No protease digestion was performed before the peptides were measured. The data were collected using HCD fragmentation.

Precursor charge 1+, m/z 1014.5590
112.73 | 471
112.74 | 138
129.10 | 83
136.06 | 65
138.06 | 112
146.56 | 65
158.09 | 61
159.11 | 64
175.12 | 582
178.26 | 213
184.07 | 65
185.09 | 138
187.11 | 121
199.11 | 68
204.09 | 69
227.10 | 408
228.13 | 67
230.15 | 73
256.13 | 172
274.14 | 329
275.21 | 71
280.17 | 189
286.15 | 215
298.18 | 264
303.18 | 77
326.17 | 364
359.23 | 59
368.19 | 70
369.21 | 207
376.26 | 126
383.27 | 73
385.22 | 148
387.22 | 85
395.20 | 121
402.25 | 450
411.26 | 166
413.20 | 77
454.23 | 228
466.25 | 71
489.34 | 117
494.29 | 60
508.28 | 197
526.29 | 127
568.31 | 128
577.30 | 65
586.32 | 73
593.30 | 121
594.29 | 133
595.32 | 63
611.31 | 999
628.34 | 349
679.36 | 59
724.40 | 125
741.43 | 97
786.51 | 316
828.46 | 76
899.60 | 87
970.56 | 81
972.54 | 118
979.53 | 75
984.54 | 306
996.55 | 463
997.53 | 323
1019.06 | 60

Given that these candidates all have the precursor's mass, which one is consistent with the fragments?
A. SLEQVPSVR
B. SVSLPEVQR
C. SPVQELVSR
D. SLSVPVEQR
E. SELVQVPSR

B; SVSLPEVQR. Matched b and y ions stand at 1 for A, 9 for B, 2 for C, 4 for D and 2 for E.

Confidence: 99%
Assignments:
159.11,a2
175.12,y1
187.11,b2
274.14,b3
280.17,internal SLP-H2O
298.18,internal SLP
303.18,y2
326.17,internal PEV
359.23,a4
369.21,b4-H2O
387.22,b4
402.25,y3
454.23,internal PEVQ
595.32,b6-H2O
611.31,y5-NH3
628.34,y5
724.40,y6-NH3
741.43,y6
828.46,y7
996.55,precursor-H2O
997.53,precursor-NH3